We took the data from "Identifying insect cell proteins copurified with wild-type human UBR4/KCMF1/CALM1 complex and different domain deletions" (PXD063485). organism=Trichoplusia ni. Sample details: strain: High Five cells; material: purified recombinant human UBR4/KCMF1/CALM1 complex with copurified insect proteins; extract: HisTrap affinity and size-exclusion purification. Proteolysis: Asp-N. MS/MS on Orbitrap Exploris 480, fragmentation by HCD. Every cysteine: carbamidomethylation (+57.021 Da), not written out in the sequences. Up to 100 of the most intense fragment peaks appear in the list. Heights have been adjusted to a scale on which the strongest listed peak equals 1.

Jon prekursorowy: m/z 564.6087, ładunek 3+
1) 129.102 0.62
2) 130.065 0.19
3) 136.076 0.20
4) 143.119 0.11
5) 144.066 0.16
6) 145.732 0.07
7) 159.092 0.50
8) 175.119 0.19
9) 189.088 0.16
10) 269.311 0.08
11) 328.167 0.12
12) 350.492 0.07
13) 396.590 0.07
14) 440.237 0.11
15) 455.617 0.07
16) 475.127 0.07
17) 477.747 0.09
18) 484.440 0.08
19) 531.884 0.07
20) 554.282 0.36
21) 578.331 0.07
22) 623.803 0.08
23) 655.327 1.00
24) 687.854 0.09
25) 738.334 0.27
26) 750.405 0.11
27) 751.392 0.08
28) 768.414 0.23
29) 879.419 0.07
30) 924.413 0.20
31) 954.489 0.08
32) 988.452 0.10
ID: DTTKYEWLTNQHR
Reliability: confident, 99%
Competing matches: none close
Modified residues: none
Chemical formula: C74H110N22O24
Calculated monoisotopic mass: 1690.8063 Da
Share of listed intensity explained: 67%
Cleavages seen: 8 of 12
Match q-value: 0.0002
Species: Trichoplusia ni
Observed mass: 1690.804 Da
Marked peaks: y5 = 655.327; imm W = 159.092; y4 = 554.282; b6 = 738.334; y6 = 768.414; imm Y = 136.076; b7 = 924.413; y1 = 175.119; a2 = 189.088; y5²⁺ = 328.167; y6-H2O = 750.405; y3 = 440.237; y7²⁺ = 477.747; y10²⁺ = 687.854; y6-NH3 = 751.392; y9²⁺ = 623.803; y7 = 954.489